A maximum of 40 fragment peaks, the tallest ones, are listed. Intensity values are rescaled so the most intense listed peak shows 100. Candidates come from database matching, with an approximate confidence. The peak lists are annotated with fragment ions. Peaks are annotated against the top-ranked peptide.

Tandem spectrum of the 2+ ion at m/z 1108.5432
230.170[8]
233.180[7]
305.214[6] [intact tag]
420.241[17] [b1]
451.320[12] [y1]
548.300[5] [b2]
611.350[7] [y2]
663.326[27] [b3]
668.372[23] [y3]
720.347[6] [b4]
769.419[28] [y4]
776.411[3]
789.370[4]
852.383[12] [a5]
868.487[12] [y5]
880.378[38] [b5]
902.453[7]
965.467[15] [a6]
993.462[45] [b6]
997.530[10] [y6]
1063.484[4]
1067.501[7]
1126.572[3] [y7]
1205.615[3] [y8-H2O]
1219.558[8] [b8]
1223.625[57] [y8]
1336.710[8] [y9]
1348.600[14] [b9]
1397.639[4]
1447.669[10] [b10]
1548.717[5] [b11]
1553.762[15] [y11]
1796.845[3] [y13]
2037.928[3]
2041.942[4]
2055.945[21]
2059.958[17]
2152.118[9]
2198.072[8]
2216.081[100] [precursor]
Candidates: {"(+304.21)-DQDGC(+57.02)LPEEVTGC(+57.02)K(+304.21)": "confident, 99%"}
Calculated monoisotopic mass: 2215.0746 Da; Explained intensity: 82%; Bond coverage: 13 of 13; Organism: Rattus norvegicus; Observed mass: 2215.072 Da; Order not shown by the fragments: none

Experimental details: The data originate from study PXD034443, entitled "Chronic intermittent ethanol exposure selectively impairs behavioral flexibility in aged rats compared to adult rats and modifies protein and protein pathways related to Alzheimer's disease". Biological source: Rattus norvegicus. Experimental condition: material: hippocampus; time: aged (70 weeks old at start); tmt mix: ethanol gavage and water gavage rats; fraction: 11. The proteins had been digested by trypsin. Note that the instrument was Q Exactive HF.